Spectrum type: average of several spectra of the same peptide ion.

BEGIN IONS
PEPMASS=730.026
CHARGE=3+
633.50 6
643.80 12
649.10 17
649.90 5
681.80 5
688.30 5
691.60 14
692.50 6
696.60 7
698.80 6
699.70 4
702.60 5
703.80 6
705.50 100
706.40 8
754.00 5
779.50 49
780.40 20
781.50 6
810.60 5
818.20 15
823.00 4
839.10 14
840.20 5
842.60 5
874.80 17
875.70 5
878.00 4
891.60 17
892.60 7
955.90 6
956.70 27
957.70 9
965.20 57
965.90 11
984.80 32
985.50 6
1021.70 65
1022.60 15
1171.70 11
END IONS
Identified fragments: y6 at 779.50, y13++ at 810.60, y14++ at 839.10, y15++ at 874.80, y17++ at 984.80, b12++ at 649.10, b13++ at 705.50, b14++ at 754.00, b15++ at 818.20, b16++ at 891.60, b17++ at 965.20, b17+++ at 643.80, b18++ at 1021.70, y6 M+1 at 780.40
Proposed sequence: GYGYAGSTFHRVIPQFM(ox)LQ
ID confidence: secure, 99%
Next best: none
Modified residues: oxidation on M17
Bond coverage: 11 of 18
Protein match: Peptidyl-prolyl cis-trans isomerase (ppi1, P18253)
Position in protein: 43-61
Stretches of unproven order: G1-Y2, G3-Y4, S7-V12

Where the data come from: Species sampled: Schizosaccharomyces pombe. Fragmentation | CID. Expect fragment mass errors of up to 0.5 m/z.